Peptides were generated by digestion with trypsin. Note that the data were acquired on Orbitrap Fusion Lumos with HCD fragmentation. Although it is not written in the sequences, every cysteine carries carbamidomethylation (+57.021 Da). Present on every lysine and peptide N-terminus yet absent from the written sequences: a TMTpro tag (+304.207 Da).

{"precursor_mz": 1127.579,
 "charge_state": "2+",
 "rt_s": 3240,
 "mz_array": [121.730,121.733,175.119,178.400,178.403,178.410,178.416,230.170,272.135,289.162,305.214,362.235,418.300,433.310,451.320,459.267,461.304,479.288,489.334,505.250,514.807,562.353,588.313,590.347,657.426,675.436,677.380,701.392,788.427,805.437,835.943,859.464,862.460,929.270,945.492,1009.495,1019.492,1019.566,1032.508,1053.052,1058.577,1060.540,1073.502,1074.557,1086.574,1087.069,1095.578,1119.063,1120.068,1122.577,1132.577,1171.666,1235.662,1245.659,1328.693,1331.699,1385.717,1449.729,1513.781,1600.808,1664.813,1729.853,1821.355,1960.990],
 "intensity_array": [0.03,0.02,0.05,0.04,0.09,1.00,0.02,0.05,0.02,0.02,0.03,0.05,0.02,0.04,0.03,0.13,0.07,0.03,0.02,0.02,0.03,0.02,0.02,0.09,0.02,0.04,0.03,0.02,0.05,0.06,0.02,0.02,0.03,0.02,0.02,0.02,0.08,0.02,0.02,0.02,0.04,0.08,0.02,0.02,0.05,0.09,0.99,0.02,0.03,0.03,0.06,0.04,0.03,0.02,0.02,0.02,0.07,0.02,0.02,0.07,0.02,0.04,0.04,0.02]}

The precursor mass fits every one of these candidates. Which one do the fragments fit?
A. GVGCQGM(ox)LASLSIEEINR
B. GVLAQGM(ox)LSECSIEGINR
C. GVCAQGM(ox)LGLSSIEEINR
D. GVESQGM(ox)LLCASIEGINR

D

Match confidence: 0.99
Interpreted peaks: 1095.578 [precursor-64^2], 459.267 [y4], 590.347 [b3], 1019.492 [y9], 1385.717 [y13-64], 1600.808 [y15-64], 461.304 [b2], 805.437 [b5], 1132.577 [y10], 362.235 [b1], 175.119 [y1], 788.427 [y7], 1058.577 [b8-64], 433.310 [a2], 1729.853 [y16-64], 1171.666 [b9-64], 677.380 [b4], 305.214 [cleaved tag], 1235.662 [b9], 862.460 [b6], 1122.577 [b8], 859.464 [y8], 1009.495 [b7], 1328.693 [y12-64], 1513.781 [y14-64], 945.492 [b7-64], 272.135 [y2-17], 1245.659 [y11], 1119.063 [precursor-17^2], 1331.699 [b10-64], 701.392 [y6], 1449.729 [y13], 289.162 [y2], 588.313 [y5], 562.353 [a3], 1664.813 [y15]